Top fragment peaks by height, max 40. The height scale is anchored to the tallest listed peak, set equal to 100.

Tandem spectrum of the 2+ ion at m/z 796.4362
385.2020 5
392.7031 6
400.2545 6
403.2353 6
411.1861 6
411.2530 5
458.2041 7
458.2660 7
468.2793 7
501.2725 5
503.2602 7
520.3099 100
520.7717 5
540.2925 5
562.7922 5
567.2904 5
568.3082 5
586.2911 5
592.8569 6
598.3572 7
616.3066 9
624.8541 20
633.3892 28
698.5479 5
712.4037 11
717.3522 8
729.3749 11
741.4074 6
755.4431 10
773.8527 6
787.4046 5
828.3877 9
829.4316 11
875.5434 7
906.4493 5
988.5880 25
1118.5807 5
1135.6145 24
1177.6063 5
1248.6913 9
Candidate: ETIIM[+15.9949]NQILPYIK (prob. 90%)
Elemental formula: C73H122N16O21S
Monoisotopic mass: 1590.8691 Da
Precursor mass error: -7.1 ppm
Matched intensity: 54%
Bond coverage: 5 of 12
Observed mass: 1590.858 Da
Order taken from the database: E1-I3, N6-I8, P10-K13
Ions assigned:
y4 520.31
y9²⁺ 568.31
b5-H2O 586.29
y10²⁺ 624.85
y5 633.39
b7-H2O 828.39
y8 988.59
y9-NH3 1118.58
y9 1135.61
y10 1248.69

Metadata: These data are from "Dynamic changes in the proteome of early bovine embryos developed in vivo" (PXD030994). The sample is from Bos taurus. Conditions of this sample: strain: Holstein (donor dams); material: pooled embryos; setting: developed in vivo; time: blastocyst. Peptides were produced with trypsin as the protease. Instrument used: timsTOF Pro.